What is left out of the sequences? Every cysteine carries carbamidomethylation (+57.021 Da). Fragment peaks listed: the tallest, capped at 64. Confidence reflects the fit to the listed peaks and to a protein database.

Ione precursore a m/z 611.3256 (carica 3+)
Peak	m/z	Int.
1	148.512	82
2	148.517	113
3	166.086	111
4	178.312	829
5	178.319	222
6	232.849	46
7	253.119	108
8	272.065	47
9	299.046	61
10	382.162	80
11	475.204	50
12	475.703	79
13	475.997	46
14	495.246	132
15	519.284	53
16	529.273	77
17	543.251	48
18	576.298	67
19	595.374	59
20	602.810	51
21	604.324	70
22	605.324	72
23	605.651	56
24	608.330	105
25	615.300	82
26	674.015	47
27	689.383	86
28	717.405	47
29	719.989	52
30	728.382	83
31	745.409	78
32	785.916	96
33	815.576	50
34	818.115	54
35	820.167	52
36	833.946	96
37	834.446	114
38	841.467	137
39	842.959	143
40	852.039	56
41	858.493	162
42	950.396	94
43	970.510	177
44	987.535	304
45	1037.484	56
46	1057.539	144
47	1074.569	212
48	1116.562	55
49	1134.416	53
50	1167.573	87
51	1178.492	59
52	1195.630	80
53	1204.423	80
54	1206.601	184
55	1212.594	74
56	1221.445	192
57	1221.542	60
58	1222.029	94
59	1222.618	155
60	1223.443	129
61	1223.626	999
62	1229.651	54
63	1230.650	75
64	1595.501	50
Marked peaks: y1 +F at 166.09 | z6 at 604.32 | z7 +L at 717.41 | b16++ at 833.95 | c5 at 576.30 | c6 +L at 689.38 | c10 at 1116.56 | c11 +L at 1229.65 | c15++ at 785.92 | prec-H2O+++ at 605.32 | prec-NH3+++ at 605.65 | b16++ 13C at 834.45 | c11 13C at 1230.65
Possible identities:
1) SVKEDLSWPGLAVGNLF | 90%
Modified residues: none; Elemental formula: C85H130N20O25; Precursor mass error: +1.8 ppm; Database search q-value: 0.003; Taxon: Homo sapiens

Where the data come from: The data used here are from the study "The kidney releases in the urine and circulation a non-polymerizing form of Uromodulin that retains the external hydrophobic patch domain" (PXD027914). Material from Homo sapiens was analysed. Proteins were cut into peptides with chymotrypsin. Precursor fragmentation: EThcD.